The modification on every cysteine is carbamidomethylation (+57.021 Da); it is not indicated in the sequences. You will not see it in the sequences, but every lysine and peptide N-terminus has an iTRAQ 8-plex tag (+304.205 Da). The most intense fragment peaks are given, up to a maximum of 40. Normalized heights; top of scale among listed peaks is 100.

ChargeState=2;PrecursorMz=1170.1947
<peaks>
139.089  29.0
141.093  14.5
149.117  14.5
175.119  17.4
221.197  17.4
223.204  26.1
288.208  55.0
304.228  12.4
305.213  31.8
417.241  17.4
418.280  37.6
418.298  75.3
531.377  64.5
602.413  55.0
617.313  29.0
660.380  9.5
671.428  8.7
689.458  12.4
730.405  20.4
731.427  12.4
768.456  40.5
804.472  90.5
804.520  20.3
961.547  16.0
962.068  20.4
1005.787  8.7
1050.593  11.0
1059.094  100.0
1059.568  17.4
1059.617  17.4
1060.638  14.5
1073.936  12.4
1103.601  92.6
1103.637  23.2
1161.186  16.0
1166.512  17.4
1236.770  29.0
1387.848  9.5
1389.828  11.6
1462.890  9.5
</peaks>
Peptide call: ILASDKPYILAEELR [firm, 99%]
Modified residues: only the fixed ones
Calculated mass: 2338.3722 Da
Precursor error: +1.1 ppm
Intensity explained: 55%
Protein match: Actinin alpha 2 (ACTN2, A0ABI7XGL5)
Position in protein: 837-851
Species: Felis catus
Order not fixed by the main ion series: S4-D5, P7-I9, A11-E12, E13-L14
Assigned peaks: 175.119 = y1; 305.213 = cleaved tag; 417.241 = y3; 418.298 = b1; 531.377 = b2; 602.413 = b3; 617.313 = y5; 671.428 = b4-18; 730.405 = y6; 768.456 = y10^2+; 804.472 = b5; 961.547 = y14^2+; 962.068 = b12^2+; 1103.601 = y9; 1161.186 = precursor-18^2+; 1236.770 = b6

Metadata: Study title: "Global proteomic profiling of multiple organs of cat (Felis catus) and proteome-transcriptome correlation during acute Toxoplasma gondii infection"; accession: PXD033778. Source species: Felis catus. Recorded for this sample: time: 7 days post-infection. The proteins were cleaved with trypsin. Acquisition instrument: TripleTOF 5600.